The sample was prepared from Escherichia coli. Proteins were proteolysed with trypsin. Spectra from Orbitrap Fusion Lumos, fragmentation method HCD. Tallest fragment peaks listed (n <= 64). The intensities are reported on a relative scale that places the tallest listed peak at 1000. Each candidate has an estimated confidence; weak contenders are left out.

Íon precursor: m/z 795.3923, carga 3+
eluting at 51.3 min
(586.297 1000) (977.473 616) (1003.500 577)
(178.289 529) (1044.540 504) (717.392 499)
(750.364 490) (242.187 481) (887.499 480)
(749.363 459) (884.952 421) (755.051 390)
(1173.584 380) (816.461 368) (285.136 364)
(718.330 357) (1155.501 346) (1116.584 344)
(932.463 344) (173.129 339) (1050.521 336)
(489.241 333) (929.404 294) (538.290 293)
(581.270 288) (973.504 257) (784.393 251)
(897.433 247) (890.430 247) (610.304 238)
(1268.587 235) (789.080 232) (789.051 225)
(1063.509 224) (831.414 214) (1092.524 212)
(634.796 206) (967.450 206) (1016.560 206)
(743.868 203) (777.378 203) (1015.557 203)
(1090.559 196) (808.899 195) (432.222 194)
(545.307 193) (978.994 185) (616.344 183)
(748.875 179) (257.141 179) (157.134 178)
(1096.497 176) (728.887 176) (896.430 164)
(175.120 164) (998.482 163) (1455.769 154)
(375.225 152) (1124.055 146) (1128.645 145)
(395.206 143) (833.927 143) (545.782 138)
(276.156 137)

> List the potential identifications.
HFE[+14.0157]STPDTPEIIATIHGEGYR
Match confidence: 0.90

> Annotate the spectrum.
- y1, 175.120
- y3, 395.206
- y5, 581.270
- y6, 718.330
- y7, 831.414
- y8, 932.463
- y9, 1003.500
- y10, 1116.584
- y13, 1455.769
- y16^2+, 884.952
- y18^2+, 978.994
- y19^2+, 1050.521
- y20^2+, 1124.055
- b2, 285.136
- b8, 929.404
- b10, 1155.501
- b11, 1268.587
- b11^2+, 634.796
- b14^2+, 777.378
- b15^2+, 833.927
- a2, 257.141

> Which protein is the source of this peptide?
Aerobic respiration control protein ArcA (arcA, P0A9Q3), residues 211 to 231.

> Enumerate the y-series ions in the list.
y1, y3, y5, y6, y7, y8, y9, y10, y13, y16, y18, y19 and y20.

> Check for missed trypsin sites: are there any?
None.

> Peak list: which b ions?
b2, b8, b10, b11, b14 and b15.